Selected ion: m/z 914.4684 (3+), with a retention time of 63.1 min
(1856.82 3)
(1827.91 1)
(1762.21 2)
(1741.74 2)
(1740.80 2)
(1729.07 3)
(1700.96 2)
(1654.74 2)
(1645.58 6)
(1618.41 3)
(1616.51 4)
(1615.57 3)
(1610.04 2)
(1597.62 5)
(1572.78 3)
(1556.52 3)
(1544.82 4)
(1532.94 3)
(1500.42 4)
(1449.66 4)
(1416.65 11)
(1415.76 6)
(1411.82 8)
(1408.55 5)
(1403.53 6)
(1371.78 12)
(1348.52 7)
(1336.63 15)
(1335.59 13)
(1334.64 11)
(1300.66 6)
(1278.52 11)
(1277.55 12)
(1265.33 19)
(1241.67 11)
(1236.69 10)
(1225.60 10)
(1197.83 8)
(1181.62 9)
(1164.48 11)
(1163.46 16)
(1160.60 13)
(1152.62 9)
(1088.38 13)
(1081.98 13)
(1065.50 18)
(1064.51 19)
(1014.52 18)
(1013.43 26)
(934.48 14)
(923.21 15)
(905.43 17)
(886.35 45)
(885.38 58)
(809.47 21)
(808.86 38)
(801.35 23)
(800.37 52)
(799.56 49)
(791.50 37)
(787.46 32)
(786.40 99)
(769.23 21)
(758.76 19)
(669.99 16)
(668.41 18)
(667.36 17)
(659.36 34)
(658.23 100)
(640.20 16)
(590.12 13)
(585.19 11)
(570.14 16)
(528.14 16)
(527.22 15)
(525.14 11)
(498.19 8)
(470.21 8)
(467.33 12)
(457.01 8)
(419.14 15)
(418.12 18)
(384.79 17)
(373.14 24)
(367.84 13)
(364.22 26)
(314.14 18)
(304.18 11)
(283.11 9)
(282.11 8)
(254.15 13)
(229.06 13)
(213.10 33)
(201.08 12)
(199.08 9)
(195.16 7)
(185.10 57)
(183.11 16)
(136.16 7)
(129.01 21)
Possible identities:
1) VITSDDIKESPSVEDLQVQPSTPTR 99%
Modified residues: none | Monoisotopic mass: 2740.3767 Da | Precursor mass error: +2.4 ppm | Share of listed intensity explained: 44% | Bonds covered: 13 of 24 | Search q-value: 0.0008 | Residues whose order the peaks leave open: V1-I2, D5-E9, P11-V13, P20-T22, P23-R25
Labelled peaks: a2 at 185.10 | b2-H2O at 195.16 | b4++ at 201.08 | b2 at 213.10 | b3 at 314.14 | y3 at 373.14 | b5-H2O at 498.19 | y6-H2O at 640.20 | y6 at 658.23 | y6 iso1 at 659.36 | y7 at 786.40 | y7 iso1 at 787.46 | b15-H2O++ at 799.56 | b15++ at 808.86 | y8 at 885.38 | y9 at 1013.43 | y9 iso1 at 1014.52 | b20-H2O++ at 1081.98 | b10 at 1088.38 | y11 at 1241.67 | y23++ at 1265.33 | b13 at 1371.78 | b15-H2O at 1597.62 | b15 at 1615.57 | y16 at 1740.80 | y16 iso1 at 1741.74 | b17 at 1856.82

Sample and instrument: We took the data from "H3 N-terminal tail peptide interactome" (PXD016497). The sample material stems from Xenopus laevis. Conditions of this sample: material: egg extract; extract: biotinylated H3.3 N-terminal tail peptide pull-down, streptavidin beads. Cleavage enzyme: trypsin. Fragmentation: HCD; instrument: Orbitrap Fusion. Low-resolution MS/MS; allow 0.5 m/z on fragment masses.